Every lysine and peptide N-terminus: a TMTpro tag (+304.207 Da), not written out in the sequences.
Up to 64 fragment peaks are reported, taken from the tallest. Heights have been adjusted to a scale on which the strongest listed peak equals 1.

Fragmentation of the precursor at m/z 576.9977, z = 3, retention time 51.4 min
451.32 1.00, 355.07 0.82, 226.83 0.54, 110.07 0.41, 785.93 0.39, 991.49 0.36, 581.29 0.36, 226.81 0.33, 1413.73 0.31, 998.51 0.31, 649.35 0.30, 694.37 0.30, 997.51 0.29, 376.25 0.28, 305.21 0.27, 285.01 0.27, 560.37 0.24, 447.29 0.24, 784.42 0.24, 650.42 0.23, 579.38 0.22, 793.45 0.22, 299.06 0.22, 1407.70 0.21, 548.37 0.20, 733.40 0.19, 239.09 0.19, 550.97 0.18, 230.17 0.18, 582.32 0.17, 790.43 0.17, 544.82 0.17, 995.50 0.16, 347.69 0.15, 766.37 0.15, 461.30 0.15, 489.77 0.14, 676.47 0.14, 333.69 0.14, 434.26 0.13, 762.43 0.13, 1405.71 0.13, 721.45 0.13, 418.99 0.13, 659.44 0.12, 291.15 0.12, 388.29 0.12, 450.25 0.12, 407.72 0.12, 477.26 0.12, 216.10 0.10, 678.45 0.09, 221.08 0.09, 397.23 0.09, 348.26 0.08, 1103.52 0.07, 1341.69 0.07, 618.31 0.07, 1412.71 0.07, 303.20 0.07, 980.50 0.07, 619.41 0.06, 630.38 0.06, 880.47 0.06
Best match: M(+15.99)ELVSQAAQK (prob. 98%)
Modified residues: oxidation on M1 | Molecular formula: C62[13C]14H131N15[15N]4O23S | Explained intensity: 22% | Backbone bonds with an ion: 8 of 9 | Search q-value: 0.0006 | Observed mass: 1727.971 Da | Order taken from the database: M1-E2
Fragment matches: 305.21 whole tag; 451.32 y_1; 579.38 y_2; 581.29 b_2; 630.38 b_3-64; 650.42 y_3; 694.37 b_3; 721.45 y_4; 793.45 b_4; 880.47 b_5

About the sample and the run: Biological source: Bdellovibrio bacteriovorus HD100. Proteins were digested with trypsin. Note that the instrument was Orbitrap Fusion Lumos.